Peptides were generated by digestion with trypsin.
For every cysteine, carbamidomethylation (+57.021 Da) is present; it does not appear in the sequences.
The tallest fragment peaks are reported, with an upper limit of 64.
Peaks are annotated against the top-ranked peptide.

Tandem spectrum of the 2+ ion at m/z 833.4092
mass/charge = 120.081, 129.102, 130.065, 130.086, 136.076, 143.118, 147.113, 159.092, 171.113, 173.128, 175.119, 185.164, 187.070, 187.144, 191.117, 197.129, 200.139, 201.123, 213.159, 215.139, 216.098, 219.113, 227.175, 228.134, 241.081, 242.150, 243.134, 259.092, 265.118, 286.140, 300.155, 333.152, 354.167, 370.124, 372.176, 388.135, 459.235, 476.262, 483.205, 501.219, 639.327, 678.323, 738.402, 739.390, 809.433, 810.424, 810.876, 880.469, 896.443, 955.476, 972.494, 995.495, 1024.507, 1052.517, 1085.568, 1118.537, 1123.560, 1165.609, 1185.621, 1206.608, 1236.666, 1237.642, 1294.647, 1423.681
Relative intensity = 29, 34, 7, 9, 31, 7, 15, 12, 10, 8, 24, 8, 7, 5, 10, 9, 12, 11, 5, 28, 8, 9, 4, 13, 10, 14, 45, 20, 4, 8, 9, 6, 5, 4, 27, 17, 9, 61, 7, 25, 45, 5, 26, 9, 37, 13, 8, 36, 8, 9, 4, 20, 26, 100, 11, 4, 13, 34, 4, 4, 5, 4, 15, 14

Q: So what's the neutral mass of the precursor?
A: With 1.00728 as the proton mass, (m/z − 1.00728) × 2 = 1664.804 Da.

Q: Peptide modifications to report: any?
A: No, none.

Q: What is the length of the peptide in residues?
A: The peptide is 15 residues long.

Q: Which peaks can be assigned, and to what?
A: {"y1 +R": 175.119, "y4 +PGF": 476.262, "y5 +Y": 639.327, "y6 +V": 738.402, "y7 +A": 809.433, "y8 +A": 880.469, "y9 +D": 995.495, "y10 +G": 1052.517, "y11 +L": 1165.609, "y12 +E": 1294.647, "y13 +E": 1423.681, "b2 +IE": 243.134, "b3 +E": 372.176, "b4 +E": 501.219, "y4-NH3": 459.235, "b3-H2O": 354.167, "b4-H2O": 483.205, "a2": 215.139, "internal LG-CO": 143.118, "internal LG": 171.113, "internal EE-H2O": 241.081, "internal AAV": 242.150, "internal EE": 259.092, "internal LGD": 286.140, "internal EEE-H2O": 370.124, "internal EEE": 388.135, "imm. F": 120.081, "imm. Y": 136.076}

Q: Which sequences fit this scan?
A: IEEELGDAAVYPGFR, probability 99%
Another precursor seems to contribute: GELQLVGATTLNEYR/2 at m/z 832.43, with b2 187.070, b3 300.155, y7 896.443, y9 1024.507, y11 1236.666